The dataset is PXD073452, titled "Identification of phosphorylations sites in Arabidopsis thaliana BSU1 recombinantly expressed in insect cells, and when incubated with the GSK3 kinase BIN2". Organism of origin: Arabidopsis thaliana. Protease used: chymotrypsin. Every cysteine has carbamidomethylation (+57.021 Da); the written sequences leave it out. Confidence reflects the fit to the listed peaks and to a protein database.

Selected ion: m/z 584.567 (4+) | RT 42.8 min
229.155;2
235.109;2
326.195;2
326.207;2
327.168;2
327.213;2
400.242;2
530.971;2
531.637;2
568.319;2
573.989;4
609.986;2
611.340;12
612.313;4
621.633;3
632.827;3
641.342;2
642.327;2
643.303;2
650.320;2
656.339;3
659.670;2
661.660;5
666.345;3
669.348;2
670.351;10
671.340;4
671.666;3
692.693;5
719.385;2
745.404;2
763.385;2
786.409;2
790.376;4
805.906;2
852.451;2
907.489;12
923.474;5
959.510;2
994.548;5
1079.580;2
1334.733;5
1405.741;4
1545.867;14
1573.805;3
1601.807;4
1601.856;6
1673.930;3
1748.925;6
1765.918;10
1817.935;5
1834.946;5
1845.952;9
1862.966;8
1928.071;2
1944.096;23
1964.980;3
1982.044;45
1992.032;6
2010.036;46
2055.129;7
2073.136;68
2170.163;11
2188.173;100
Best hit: FDELREPNARLPNGRPFPPL
ID confidence: 90%
Other candidates: none
Modified residues: none; Elemental formula: C106H163N31O29; Share of listed intensity explained: 73%; Measured neutral mass: 2334.239 Da; Order not fixed by the main ion series: L4-E6, P7-L11, P12-R15, P19-L20
Assignments:
ion	m/z
y2 +PL	229.16
y3 +P	326.21
y9	994.55
y14	1545.87
y17 +LRE	1944.10
y18 +E	2073.14
y19 +D	2188.17
b6	790.38
b15	1765.92
b16 +P	1862.97
b17 +F	2010.04
y16-NH3²⁺	907.49
y18-H2O	2055.13
y19-H2O	2170.16
b16-NH3	1845.95
b16-NH3²⁺	923.47
b17-H2O	1992.03
a2	235.11
a17	1982.04
internal PNGRPF	669.35